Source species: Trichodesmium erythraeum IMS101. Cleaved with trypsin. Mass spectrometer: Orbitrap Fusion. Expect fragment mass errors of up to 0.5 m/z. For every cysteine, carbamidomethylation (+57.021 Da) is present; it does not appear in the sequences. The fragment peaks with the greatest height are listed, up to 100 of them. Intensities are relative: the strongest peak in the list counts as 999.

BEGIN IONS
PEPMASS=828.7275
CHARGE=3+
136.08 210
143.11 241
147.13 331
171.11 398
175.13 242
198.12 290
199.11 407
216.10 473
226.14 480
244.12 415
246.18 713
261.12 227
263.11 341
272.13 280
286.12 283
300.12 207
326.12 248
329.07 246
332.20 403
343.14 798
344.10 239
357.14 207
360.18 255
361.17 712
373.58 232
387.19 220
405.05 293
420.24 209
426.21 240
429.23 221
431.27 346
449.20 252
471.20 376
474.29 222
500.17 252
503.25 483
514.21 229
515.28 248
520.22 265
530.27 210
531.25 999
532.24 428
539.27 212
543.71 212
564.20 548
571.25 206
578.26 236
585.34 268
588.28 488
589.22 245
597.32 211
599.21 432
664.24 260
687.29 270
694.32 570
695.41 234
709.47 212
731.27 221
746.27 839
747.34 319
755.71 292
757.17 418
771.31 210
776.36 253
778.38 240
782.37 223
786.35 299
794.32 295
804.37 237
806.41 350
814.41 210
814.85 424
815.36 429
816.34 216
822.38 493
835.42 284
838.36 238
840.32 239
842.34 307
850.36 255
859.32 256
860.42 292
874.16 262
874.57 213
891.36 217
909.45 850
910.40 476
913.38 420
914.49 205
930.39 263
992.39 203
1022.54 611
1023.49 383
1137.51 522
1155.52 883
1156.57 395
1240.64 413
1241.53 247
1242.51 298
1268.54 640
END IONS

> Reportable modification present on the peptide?
Yes, the peptide is modified: oxidation on M6.

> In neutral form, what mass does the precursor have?
In daltons, 2483.161, from (m/z − 1.00728) × 3.

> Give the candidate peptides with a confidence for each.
{"NEVQQM[Oxidation]LAQSAMDLSQYGIDVK": "almost certain"}

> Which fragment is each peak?
ion	m/z
Y immonium	136.08
y(1)	147.13
a(2)	216.10
b(2)	244.12
y(2)	246.18
b(3)-NH3	326.12
b(3)	343.14
y(3)	361.17
b(4)	471.20
y(4)	474.29
y(5)-NH3	514.21
y(5)	531.25
y(5) isotope	532.24
a(5)	571.25
b(5)	599.21
y(6)	694.32
y(6) isotope	695.41
b(6)	746.27
b(6) isotope	747.34
y(14)^2+	778.38
y(7)-H2O or y(15)-H2O^2+	804.37
y(7)	822.38
b(7)-NH3	842.34
b(7)	859.32
y(8)	909.45
y(8) isotope	910.40
b(8)-NH3	913.38
b(8)-NH3 isotope	914.49
b(8)	930.39
y(9)	1022.54
y(9) isotope	1023.49
y(10)	1137.51
y(11)	1268.54

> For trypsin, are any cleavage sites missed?
No, none.

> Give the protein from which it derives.
Trigger factor (tig, Q118P4), residues 323 to 344.

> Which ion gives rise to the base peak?
m/z 531.25, ion y(5), the last 5 residues (GIDVK), charge 1+.

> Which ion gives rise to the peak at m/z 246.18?
m/z 246.18: y(2), the last 2 residues (VK), charge 1+.